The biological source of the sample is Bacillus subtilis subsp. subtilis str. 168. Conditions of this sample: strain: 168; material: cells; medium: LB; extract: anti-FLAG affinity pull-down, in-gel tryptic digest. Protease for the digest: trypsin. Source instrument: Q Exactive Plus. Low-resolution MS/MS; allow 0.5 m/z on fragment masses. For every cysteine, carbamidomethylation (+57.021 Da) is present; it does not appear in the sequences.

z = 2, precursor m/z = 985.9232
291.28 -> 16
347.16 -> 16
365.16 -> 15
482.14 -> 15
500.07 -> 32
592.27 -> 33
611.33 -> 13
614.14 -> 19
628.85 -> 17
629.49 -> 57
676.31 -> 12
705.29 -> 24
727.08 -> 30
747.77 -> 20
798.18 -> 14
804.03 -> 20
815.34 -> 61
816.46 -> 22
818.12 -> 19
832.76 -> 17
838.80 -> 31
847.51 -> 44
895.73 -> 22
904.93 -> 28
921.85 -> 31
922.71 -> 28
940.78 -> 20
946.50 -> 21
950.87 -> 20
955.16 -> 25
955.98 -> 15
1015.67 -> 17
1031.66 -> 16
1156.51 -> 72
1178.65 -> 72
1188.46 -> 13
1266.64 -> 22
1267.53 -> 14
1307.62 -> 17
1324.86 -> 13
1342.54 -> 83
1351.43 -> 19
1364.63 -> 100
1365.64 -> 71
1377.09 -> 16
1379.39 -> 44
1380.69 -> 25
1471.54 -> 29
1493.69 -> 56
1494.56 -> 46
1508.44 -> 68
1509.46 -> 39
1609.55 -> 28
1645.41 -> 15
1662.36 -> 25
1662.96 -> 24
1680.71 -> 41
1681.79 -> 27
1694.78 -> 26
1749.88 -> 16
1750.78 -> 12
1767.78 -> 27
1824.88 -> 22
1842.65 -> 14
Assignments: 291.28 (y3), 592.27 (y6), 705.29 (y7), 1156.51 (y10), 1342.54 (y12), 1493.69 (y13), 804.03 (y14^2), 847.51 (y15^2), 365.16 (b3), 629.49 (b5), 815.34 (b7), 1266.64 (b10), 1379.39 (b11), 1508.44 (b12), 1609.55 (b13), 1680.71 (b14), 1767.78 (b15), 1824.88 (b16), 347.16 (b3-H2O), 611.33 (b5-H2O), 798.18 (b7-NH3), 816.46 (b7+i), 1267.53 (b10+i), 1494.56 (y13+i), 1509.46 (b12+i), 1681.79 (b14+i)
Sequence: YNSIEGEYCQIETASGK, carrying a sodium ion in place of a proton (+21.982 Da) at an undetermined site
Estimated confidence: good
Runners-up: nothing close
Source protein: Putative aminopeptidase YhfE (yhfE, O07603)
Location: 95-111